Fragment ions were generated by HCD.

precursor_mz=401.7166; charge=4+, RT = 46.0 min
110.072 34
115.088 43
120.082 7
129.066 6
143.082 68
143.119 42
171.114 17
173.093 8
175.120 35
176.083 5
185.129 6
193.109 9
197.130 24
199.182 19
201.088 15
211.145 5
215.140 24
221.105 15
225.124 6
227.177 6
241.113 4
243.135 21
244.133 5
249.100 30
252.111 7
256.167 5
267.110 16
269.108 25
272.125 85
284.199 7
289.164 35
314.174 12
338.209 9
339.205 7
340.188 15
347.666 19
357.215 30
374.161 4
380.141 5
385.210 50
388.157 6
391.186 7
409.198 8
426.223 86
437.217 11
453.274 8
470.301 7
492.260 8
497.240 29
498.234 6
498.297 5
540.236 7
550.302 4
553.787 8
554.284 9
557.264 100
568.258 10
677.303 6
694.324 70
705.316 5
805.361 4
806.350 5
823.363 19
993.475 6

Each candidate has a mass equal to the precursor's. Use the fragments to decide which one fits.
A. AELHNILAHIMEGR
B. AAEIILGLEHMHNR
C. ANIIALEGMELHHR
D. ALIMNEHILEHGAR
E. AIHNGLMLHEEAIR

Answer: B
Counting the matched b and y ions gives 4 for A, 14 for B, 2 for C, 2 for D and 2 for E.

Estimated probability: 99%
Peak assignments: {"imm(H)": 110.072, "a2": 115.088, "b2": 143.082, "LG-CO internal": 143.119, "LG internal": 171.114, "AE-CO internal": 173.093, "y1": 175.120, "II-CO internal": 199.182, "AE internal": 201.088, "EI-CO internal": 215.140, "EI-H2O internal": 225.124, "II internal": 227.177, "HM-CO internal": 241.113, "EI internal": 243.135, "a3": 244.133, "EH-H2O internal": 249.100, "HN internal": 252.111, "EH internal": 267.110, "HM internal": 269.108, "b3": 272.125, "ILG internal": 284.199, "y2": 289.164, "AEI internal": 314.174, "y5++": 347.666, "a4": 357.215, "b4": 385.210, "y3-NH3": 409.198, "y3": 426.223, "GLEH internal": 437.217, "a5": 470.301, "y8++": 497.240, "b5": 498.297, "y4-NH3": 540.236, "y9++": 553.787, "y9++ 13C": 554.284, "y4": 557.264, "y5-NH3": 677.303, "y5": 694.324, "y6-H2O": 805.361, "y6": 823.363, "y8": 993.475}